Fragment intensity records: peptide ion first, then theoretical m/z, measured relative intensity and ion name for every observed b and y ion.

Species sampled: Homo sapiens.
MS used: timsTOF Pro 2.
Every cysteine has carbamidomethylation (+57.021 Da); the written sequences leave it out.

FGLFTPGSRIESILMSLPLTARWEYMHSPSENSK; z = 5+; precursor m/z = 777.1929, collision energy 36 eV
> 318.1812, 52 b3
> 465.2496, 67 b4
> 477.2303, 91 y4
> 566.2973, 43 b5
> 646.8353, 77 b12++
> 661.3151, 45 y6
> 663.3501, 51 b6
> 748.3472, 59 y7
> 759.9194, 71 b14++
> 807.4036, 70 b8
> 825.4396, 78 b15++
> 861.3887, 77 y14++
> 868.9556, 85 b16++
> 885.4061, 38 y8
> 1016.9809, 100 y17++
> 1076.5887, 69 b10
> 1117.0389, 73 y19++
> 1182.5592, 55 y20++
> 1287.6987, 31 b23++
> 1352.2200, 55 b24++

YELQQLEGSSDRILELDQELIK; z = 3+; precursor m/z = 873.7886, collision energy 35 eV
> 293.1132, 94 b2
> 373.2809, 51 y3
> 406.1973, 48 b3
> 534.2559, 100 b4
> 630.3821, 47 y5
> 662.3144, 39 b5
> 703.8309, 11 b12++
> 745.4091, 58 y6
> 760.3730, 62 b13++
> 775.3985, 43 b6
> 786.4356, 76 y13++
> 816.9150, 43 b14++
> 829.9516, 90 y14++
> 858.4623, 44 y15++
> 858.4931, 74 y7
> 904.4411, 35 b7
> 922.9836, 64 y16++
> 979.5257, 36 y17++
> 987.5357, 57 y8
> 995.4918, 76 b17++
> 1043.5549, 98 y18++
> 1100.6198, 32 y9
> 1107.5842, 52 y19++
> 1164.1262, 56 y20++
> 1228.6476, 41 y21++
> 1237.1265, 48 b21++

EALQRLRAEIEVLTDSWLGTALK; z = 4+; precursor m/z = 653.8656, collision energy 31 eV
> 432.2816, 49 y4
> 489.3031, 41 y5
> 602.3872, 78 y6
> 655.3647, 62 b11++
> 704.8990, 100 b12++
> 761.4410, 47 b13++
> 788.4665, 33 y7
> 811.9648, 50 b14++
> 867.5159, 34 b7
> 869.4783, 44 b15++
> 875.4985, 48 y8
> 912.9943, 45 b16++
> 990.5255, 36 y9
> 1006.0340, 58 b17++
> 1091.5731, 24 y10
> 1177.1292, 52 b21++
> 1309.7223, 39 b11